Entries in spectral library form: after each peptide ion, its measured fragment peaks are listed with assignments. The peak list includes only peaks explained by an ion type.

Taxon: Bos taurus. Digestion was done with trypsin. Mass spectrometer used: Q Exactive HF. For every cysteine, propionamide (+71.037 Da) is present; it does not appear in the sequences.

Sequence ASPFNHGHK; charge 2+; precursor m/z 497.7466
70.066 36 immonium P
84.081 16 immonium K-NH3
101.108 3 immonium K
110.071 3 immonium H
120.081 2 immonium F
129.102 13 y1-H2O
130.086 7 y1-NH3
131.082 25 a2
147.113 15 y1
157.097 2 internal SP-CO
159.076 23 b2
167.081 2 internal SP-H2O
185.092 2 internal SP
217.133 15 internal PF-CO
238.118 2 b3-H2O
245.128 7 internal PF
266.162 3 y2-H2O
284.171 4 y2
323.182 2 y3-H2O
341.193 6 y3
359.171 4 internal PFN
370.185 4 y6++
418.711 100 y7++
446.189 2 internal NHGH
453.223 5 y8-H2O++
460.242 2 y4-H2O
462.227 14 y8++
478.253 6 y4
488.742 7 prec-H2O++
553.250 3 internal PFNHG
575.273 3 y5-NH3
592.294 13 y5
690.310 7 internal PFNHGH
722.341 2 y6-NH3
739.362 11 y6
819.395 2 y7-NH3
836.416 14 y7
Confidence: almost certain

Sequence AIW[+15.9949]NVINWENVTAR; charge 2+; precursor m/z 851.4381
157.134 31 a2
175.119 14 y1
185.129 14 b2
214.120 4 internal NV
246.155 9 y2
317.124 20 internal W[+15.9949]N
347.203 18 y3
387.201 10 b3
446.271 5 y4
501.245 13 b4
560.316 19 y5
582.301 9 b5-H2O
583.293 6 b5-NH3
600.313 15 b5
689.362 22 y6
750.376 34 y12-H2O++
750.868 15 y12-NH3++
875.439 29 y7
972.465 13 y8-NH3
989.478 71 y8
1085.531 6 y9-NH3
1102.564 100 y9
1201.623 21 y10
1315.660 18 y11
1500.734 4 y12-NH3
Confidence: highly likely